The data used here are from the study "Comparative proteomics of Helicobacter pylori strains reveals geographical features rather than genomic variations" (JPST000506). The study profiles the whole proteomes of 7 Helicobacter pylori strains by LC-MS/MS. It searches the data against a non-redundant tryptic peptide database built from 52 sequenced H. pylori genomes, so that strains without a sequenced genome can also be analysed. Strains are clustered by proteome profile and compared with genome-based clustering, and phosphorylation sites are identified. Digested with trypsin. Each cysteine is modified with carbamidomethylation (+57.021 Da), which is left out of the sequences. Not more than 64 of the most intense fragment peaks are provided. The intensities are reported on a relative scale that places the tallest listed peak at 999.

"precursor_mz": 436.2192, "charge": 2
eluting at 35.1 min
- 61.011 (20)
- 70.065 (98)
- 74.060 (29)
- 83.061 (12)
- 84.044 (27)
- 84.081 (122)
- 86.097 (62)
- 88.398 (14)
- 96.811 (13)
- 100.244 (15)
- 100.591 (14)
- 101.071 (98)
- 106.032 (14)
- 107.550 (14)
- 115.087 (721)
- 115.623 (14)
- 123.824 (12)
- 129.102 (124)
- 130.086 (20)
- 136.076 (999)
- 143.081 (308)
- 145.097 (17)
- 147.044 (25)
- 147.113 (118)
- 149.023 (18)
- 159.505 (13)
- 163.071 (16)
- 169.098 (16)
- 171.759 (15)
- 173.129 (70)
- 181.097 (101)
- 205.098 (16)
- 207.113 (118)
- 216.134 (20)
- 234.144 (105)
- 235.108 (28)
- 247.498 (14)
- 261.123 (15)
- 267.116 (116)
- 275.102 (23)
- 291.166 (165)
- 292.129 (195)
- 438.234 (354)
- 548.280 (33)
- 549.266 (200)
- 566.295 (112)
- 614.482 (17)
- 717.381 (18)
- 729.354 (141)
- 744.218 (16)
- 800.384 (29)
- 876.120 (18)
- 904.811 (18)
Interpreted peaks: {"147.113": "y1 +K", "234.144": "y2 +S", "291.166": "y3 +G", "438.234": "y4 +F", "566.295": "y5 +Q", "729.354": "y6 +Y", "800.384": "y7 +A", "143.081": "b2 +AA", "129.102": "y1-H2O", "130.086": "y1-NH3", "216.134": "y2-H2O", "548.280": "y5-H2O", "549.266": "y5-NH3", "115.087": "a2", "205.098": "int. FG", "207.113": "int. AY-CO", "235.108": "int. AY", "292.129": "int. YQ", "84.044": "immonium Q-NH3", "84.081": "immonium K-NH3", "101.071": "immonium Q", "136.076": "immonium Y"}
Candidate sequences:
#1 AAYQFGSK, 99%
Mods: none; Molecular formula: C40H58N10O12; Monoisotopic mass: 870.4236 Da; Precursor error: +0.3 ppm; Explained intensity: 82%; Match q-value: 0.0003